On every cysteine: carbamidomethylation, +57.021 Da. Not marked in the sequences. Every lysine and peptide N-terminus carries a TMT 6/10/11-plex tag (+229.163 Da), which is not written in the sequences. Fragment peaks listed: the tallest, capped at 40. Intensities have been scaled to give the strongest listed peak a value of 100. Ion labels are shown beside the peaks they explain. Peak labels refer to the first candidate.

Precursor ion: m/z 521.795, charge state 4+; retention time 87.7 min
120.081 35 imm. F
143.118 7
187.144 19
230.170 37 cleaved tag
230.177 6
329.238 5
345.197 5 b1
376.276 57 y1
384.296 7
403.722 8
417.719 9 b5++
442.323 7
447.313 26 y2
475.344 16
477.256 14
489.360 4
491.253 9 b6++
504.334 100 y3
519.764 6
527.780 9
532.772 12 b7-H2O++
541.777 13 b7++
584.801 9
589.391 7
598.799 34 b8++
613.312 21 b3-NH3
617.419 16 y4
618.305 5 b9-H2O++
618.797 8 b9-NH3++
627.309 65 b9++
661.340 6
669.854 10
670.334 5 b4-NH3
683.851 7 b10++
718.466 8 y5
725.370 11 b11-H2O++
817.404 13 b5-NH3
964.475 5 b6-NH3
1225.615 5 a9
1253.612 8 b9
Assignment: DREGFFTNGLTLGAK (99%)
Modified residues: only the fixed ones
Chemical formula: C88[13C]8H152N22[15N]2O27
Calculated monoisotopic mass: 2083.1468 Da
Intensity explained: 79%
Cleavages seen: 11 of 14
From protein: Profilin-2 (PFN2, P35080)
Location: 55-69
Protein's organism: Homo sapiens
Precursor neutral mass: 2083.151 Da
Stretches of unproven order: R2-F5

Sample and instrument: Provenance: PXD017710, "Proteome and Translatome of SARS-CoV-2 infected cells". The sample derives from Homo sapiens. Recorded for this sample: run type: fraction series; material: cells; fraction: 6. Digest: trypsin. Setup: Q Exactive HF, HCD.